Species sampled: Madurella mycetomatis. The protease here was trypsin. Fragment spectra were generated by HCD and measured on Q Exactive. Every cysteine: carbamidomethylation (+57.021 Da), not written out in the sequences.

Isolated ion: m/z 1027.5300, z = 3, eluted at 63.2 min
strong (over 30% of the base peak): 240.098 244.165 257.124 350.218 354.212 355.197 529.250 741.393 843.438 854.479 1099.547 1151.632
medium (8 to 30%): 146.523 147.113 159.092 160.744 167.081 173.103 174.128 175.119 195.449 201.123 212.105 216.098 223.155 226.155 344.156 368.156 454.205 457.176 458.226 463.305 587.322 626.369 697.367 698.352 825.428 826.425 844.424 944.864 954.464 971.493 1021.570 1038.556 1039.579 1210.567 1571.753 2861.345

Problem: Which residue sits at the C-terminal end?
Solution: K = lysine.

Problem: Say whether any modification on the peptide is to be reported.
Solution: Negative.

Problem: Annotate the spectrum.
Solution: 854.479 [b7], 244.165 [y2], 350.218 [b3], 741.393 [b6], 843.438 [y7], 354.212 [y3-H2O], 355.197 [y3-NH3], 1151.632 [b10], 257.124 [internal QQ], 1099.547 [y9], 1571.753 [y13], 587.322 [y5], 216.098 [internal SQ], 463.305 [b4], 226.155 [y2-H2O], 971.493 [y8], 698.352 [y6-NH3], 954.464 [y8-NH3], 1038.556 [b9], 1210.567 [y10-NH3], 826.425 [y7-H2O M+1], 825.428 [y7-H2O], 626.369 [b5], 697.367 [y6-H2O], 147.113 [y1], 344.156 [internal QQS], 458.226 [internal LSQE], 201.123 [internal SL]

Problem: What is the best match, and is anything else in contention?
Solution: LVHIYDLPSLSSALSQEQQQQQSQQPK
Chance of being right: 99%

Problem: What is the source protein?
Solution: Mitotic checkpoint protein BUB3.2 (MMYC01_200147, A0A150ASI4), residues 164 to 190.